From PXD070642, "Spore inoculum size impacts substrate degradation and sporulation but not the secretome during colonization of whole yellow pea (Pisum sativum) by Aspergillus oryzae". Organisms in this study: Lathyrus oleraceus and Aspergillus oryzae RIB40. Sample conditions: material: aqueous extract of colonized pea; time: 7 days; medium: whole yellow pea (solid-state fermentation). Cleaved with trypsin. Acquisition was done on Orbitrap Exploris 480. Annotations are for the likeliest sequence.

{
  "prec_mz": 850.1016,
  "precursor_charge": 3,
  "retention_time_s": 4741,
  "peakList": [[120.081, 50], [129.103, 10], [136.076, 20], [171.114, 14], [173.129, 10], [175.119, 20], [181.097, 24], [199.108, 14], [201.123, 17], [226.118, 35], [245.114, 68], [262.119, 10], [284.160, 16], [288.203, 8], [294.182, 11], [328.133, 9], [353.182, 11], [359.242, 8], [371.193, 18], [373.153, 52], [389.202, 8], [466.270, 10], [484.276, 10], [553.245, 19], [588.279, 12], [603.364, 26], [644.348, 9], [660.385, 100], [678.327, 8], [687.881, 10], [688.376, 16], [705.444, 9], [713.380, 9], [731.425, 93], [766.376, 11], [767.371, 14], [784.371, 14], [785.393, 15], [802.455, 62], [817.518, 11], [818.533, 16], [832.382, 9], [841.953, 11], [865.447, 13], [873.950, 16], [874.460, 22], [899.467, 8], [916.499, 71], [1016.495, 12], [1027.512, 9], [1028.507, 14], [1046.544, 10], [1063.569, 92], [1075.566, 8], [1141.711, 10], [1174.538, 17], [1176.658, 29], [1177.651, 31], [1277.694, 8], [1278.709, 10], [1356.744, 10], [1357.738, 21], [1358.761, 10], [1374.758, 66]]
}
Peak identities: 660.385 y6; 731.425 y7; 1063.569 y10; 916.499 y9; 1374.758 y13; 802.455 y8; 373.153 int. PQM(+15.99); 120.081 F immonium; 226.118 int. PQ; 1177.651 y11 iso1; 1176.658 y11; 603.364 y5; 181.097 int. PT-H2O; 1357.738 y13-NH3; 175.119 y1; 371.193 b4-H2O; 201.123 b2; 1174.538 b11; 873.950 y16²⁺; 284.160 b3-H2O; 784.371 b8-H2O; 171.114 int. PT-CO; 199.108 int. PT; 865.447 y16-NH3²⁺; 841.953 y16-CH4SO²⁺; 1046.544 y10-NH3; 687.881 y13²⁺; 173.129 a2; 1356.744 y13-H2O; 484.276 b5-H2O; 262.119 int. FN; 1027.512 b10; 389.202 b4; 288.203 y2; 1277.694 y12; 899.467 y9-NH3; 359.242 y3
Likeliest peptide: LSTSLNDAPQM(+15.99)PTLFNAAGPFAIR
Chance of being right: 0.99
PTMs: oxidation on M11 | Precursor error: +1.5 ppm | Share of listed intensity explained: 73% | Bond coverage: 16 of 23 | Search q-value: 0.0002 | Species: Aspergillus oryzae | Precursor neutral mass: 2547.283 Da | Order taken from the database: L1-S2, T3-S4, L5-A8, P9-Q10, P20-F21